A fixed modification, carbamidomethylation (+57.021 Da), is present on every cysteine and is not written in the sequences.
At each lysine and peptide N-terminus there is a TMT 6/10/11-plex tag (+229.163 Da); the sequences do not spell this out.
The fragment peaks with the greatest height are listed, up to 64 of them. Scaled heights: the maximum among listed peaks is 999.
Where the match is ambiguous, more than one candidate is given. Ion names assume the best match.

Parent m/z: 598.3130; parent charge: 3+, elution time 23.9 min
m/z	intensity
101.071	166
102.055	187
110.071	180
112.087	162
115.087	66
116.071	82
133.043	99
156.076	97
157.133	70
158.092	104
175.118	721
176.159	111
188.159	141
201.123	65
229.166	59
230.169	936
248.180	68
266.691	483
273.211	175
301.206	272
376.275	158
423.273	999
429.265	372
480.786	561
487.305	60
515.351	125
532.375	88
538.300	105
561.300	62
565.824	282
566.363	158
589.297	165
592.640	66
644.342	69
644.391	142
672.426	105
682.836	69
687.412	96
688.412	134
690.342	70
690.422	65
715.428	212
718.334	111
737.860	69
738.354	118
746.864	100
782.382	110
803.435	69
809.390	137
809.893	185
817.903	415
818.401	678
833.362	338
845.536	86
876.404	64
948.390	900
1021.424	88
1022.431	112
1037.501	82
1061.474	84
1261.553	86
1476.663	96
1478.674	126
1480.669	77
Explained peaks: {"175.12": "y1", "532.38": "y2", "266.69": "y2^2", "845.54": "y5", "423.27": "y5^2", "480.79": "y6^2", "538.30": "y7^2", "682.84": "y9^2", "746.86": "y10^2", "301.21": "b1", "429.27": "b2", "589.30": "b3", "718.33": "b4", "833.36": "b5", "948.39": "b6", "1061.47": "b7", "1261.55": "b9", "158.09": "y1-NH3", "515.35": "y2-NH3", "644.39": "y3-NH3", "715.43": "y4-NH3", "737.86": "y10-H2O^2", "738.35": "y10-NH3^2", "273.21": "a1", "561.30": "a3", "690.34": "a4", "592.64": "precursor-NH3^3", "487.31": "internal EK", "101.07": "Imm-Q", "102.06": "Imm-E", "112.09": "Imm-R-NH3", "133.04": "Imm-C(cam)", "230.17": "whole tag"}
Proposed peptide: AQCEDDLAEKR - 0.99
Chemical formula: C68[13C]8H127N19[15N]2O26S
Precursor error: -1.1 ppm
Matched intensity: 66%
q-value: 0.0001
Protein: Aspartyl/asparaginyl beta-hydroxylase (ASPH, Q12797)
Protein positions: 382-392
Organism: Homo sapiens
Precursor neutral mass: 1791.917 Da
Stretches of unproven order: A8-E9

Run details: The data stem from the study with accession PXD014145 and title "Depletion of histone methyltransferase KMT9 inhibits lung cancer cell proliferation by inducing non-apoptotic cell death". The sample comes from Homo sapiens. Recorded for this sample: strain: A549; material: cells; time: 3 days after transfection; medium: DMEM with 10% fetal calf serum; mixed conditions: siControl and siKMT9alpha knock-down, 4 replicates each. enzyme=trypsin. Spectra were recorded on Q Exactive using HCD fragmentation.